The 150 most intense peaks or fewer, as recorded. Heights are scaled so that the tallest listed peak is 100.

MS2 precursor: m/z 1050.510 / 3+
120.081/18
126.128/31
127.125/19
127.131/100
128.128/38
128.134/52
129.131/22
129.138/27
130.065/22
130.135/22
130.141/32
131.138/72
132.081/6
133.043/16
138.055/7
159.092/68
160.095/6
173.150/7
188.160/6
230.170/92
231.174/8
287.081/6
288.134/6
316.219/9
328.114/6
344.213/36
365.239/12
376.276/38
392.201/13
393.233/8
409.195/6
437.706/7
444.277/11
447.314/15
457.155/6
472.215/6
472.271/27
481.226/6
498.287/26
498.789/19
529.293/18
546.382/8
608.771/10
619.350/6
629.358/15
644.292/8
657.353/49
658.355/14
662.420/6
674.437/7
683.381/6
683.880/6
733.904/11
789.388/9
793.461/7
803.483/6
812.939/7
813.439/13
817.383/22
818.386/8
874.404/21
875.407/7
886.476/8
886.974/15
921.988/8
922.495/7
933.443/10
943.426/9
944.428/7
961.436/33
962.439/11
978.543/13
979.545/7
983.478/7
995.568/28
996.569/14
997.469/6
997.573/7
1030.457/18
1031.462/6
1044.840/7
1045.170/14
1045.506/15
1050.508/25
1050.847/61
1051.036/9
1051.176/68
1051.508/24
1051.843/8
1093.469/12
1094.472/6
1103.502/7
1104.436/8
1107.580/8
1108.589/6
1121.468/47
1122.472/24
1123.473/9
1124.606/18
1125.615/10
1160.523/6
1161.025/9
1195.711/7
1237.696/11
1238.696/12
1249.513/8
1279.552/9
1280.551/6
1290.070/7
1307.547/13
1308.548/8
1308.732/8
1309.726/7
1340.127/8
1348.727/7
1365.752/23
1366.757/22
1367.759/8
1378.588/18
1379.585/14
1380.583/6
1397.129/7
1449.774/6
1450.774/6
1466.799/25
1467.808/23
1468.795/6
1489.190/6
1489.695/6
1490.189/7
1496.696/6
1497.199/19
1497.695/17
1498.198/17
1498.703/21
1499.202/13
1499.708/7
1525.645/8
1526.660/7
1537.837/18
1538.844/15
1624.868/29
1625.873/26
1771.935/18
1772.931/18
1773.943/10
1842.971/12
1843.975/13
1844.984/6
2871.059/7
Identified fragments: 376.276 = y1+ +K[TMT6plex] | 995.568 = y6+ | 498.287 = y6++ | 1124.606 = y7+ +E | 1237.696 = y8+ +L | 619.350 = y8++ | 1308.732 = y9+ +A | 1365.752 = y10+ +G | 683.381 = y10++ | 1466.799 = y11+ +T | 733.904 = y11++ | 1537.837 = y12+ +A | 1624.868 = y13+ +S | 812.939 = y13++ | 1771.935 = y14+ +F | 886.476 = y14++ | 1842.971 = y15+ +A | 921.988 = y15++ | 344.213 = b1+ +[TMT6plex]-N | 472.271 = b2+ +Q | 529.293 = b3+ +G | 657.353 = b4+ +Q | 817.383 = b5+ +C[Carbamidomethyl] | 874.404 = b6+ +G | 961.436 = b7+ +S | 1121.468 = b8+ +C[Carbamidomethyl] | 1307.547 = b9+ +W | 1378.588 = b10+ +A | 1525.645 = b11+ +F | 662.420 = y3-NH3+ | 793.461 = y4-NH3+ | 978.543 = y6-NH3+ | 1107.580 = y7-NH3+ | 1348.727 = y10-NH3+ | 1449.774 = y11-NH3+ | 943.426 = b7-H2O+ | 1104.436 = b8-NH3+ | 316.219 = a1+ | 444.277 = a2+ | 629.358 = a4+ | 789.388 = a5+ | 933.443 = a7+ | 1093.469 = a8+ | 1279.552 = a9+ | 1044.840 = precursor-NH3+++ | 1050.508 = precursor+++ | 120.081 = Imm-F | 133.043 = Imm-C(cam) | 159.092 = Imm-W | 230.170 = tag ion | 126.128 = reporter ion | 127.125 = reporter ion | 127.131 = reporter ion | 128.128 = reporter ion | 128.134 = reporter ion | 129.131 = reporter ion | 129.138 = reporter ion | 130.135 = reporter ion | 130.141 = reporter ion | 131.138 = reporter ion | 160.095 = Imm-W isotope | 231.174 = tag ion isotope | 498.789 = y6++ isotope | 658.355 = b4+ isotope | 683.880 = y10++ isotope | 813.439 = y13++ isotope | 818.386 = b5+ isotope | 875.407 = b6+ isotope | 886.974 = y14++ isotope | 922.495 = y15++ isotope | 944.428 = b7-H2O+ isotope | 962.439 = b7+ isotope | 979.545 = y6-NH3+ isotope | 996.569 = y6+ isotope | 997.573 = y6+ 2nd isotope | 1045.170 = precursor-NH3+++ isotope | 1045.506 = precursor-NH3+++ 2nd isotope | 1050.847 = precursor+++ isotope | 1051.176 = precursor+++ 2nd isotope | 1051.508 = precursor+++ 3rd isotope | 1094.472 = a8+ isotope | 1108.589 = y7-NH3+ isotope | 1122.472 = b8+ isotope | 1123.473 = b8+ 2nd isotope | 1125.615 = y7+ isotope | 1238.696 = y8+ isotope | 1280.551 = a9+ isotope | 1308.548 = b9+ isotope | 1309.726 = y9+ isotope | 1366.757 = y10+ isotope | 1367.759 = y10+ 2nd isotope | 1379.585 = b10+ isotope | 1380.583 = b10+ 2nd isotope | 1450.774 = y11-NH3+ isotope | 1467.808 = y11+ isotope | 1526.660 = b11+ isotope | 1538.844 = y12+ isotope | 1625.873 = y13+ isotope | 1772.931 = y14+ isotope | 1773.943 = y14+ 2nd isotope | 1843.975 = y15+ isotope | 1844.984 = y15+ 2nd isotope
Peptide: [TMT6plex]-NQGQC[Carbamidomethyl]GSC[Carbamidomethyl]WAFSATGALEGQMFRK[TMT6plex] [confident, 99%]
Modifications: a TMT 6/10/11-plex tag on the N-terminus, carbamidomethylation on C5, carbamidomethylation on C8 and a TMT 6/10/11-plex tag on K24
Molecular formula: C129[13C]8H211N37[15N]2O40S3
Monoisotopic mass: 3148.5047 Da
Bond coverage: 19 of 23
From protein: Procathepsin L (CTSL, P07711)
Residues: 131-154
Measured neutral mass: 3148.508 Da

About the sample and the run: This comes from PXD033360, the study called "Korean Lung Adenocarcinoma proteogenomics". The sample was taken from Homo sapiens. Sample details: material: lung tissue; clinical group: never-smoker lung adenocarcinoma without EGFR or ALK alteration; extract: tryptic peptides, high-pH reversed-phase fraction, global proteome; fraction: 11. Digest: trypsin. The mass spectrometer used was Q Exactive, with HCD as the fragmentation method.